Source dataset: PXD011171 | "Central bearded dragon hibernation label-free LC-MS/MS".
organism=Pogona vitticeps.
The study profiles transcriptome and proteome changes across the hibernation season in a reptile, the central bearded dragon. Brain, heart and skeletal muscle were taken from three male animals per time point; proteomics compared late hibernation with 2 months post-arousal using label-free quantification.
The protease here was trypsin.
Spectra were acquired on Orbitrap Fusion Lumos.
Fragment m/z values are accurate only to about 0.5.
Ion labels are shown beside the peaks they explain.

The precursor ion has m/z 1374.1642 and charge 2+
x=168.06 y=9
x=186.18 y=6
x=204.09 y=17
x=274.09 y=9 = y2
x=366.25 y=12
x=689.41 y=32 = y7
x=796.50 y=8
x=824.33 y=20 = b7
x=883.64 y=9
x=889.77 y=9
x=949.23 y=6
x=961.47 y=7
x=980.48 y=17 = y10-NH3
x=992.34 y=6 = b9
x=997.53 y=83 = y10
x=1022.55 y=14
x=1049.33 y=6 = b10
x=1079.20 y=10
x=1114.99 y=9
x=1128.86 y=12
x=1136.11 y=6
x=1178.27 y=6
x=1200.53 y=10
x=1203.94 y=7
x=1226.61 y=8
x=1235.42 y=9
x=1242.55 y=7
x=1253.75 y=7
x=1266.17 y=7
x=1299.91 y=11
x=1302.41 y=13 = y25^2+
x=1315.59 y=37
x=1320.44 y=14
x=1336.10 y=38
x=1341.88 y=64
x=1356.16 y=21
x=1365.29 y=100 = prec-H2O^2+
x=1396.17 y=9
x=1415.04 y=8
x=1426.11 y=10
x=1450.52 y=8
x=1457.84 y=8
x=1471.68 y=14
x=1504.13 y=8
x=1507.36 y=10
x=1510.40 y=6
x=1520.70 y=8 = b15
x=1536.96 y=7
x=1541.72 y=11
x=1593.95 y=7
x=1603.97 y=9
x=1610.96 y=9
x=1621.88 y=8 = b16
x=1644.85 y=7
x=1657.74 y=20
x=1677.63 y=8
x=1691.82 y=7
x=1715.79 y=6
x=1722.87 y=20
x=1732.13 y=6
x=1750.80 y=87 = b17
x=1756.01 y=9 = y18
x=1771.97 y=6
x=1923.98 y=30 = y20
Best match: SGRFSC[+57.0215]EPAGGLTSLTEPPNGPGFGVR, probability 90%
PTMs: carbamidomethylation on C6 | Chemical formula: C118H183N35O39S | Precursor error: +0.2 ppm | Taxon: Pogona vitticeps | Precursor neutral mass: 2746.314 Da | Residues whose order the peaks leave open: S1-G2, R3-E7, P8-A9, G11-L15, P18-N20, G21-G25, V26-R27